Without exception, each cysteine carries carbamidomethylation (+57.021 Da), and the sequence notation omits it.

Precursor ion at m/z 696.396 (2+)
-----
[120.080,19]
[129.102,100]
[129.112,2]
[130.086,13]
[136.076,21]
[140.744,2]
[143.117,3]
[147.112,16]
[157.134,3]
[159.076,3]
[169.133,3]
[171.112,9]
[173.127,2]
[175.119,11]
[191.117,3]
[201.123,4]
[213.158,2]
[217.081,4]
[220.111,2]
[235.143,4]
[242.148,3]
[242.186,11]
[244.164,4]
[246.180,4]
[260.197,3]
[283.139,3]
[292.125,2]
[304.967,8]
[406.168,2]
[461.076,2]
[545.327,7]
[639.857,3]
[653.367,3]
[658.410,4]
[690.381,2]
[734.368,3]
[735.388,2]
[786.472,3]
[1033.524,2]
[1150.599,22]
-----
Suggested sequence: LKSNYQLGELVK (very strong)
PTMs: none | Molecular formula: C63H106N16O19 | Theoretical neutral mass: 1390.7820 Da | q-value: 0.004 | Protein match: Exportin-7 (Xpo7, Q9EPK7) | Measured neutral mass: 1390.777 Da | Order not shown by the fragments: S3-Y5, G8-E9
Peak annotations: y1-H2O = 129.102, y1-NH3 = 130.086, Imm-Y = 136.076, y1 = 147.112, b2 = 242.186, y2 = 246.180, internal-NYQ = 406.168, y5 = 545.327, y11++ = 639.857, y6 = 658.410, y7 = 786.472, b9 = 1033.524, y10 = 1150.599

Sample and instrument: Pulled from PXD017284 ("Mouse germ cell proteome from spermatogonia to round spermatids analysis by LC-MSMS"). In terms of species, the sample is from Mus musculus. Conditions of this sample: material: male germ cells; fraction: fraction 4. The peptides result from digestion with trypsin. Fragment spectra were generated by HCD and measured on Q Exactive HF.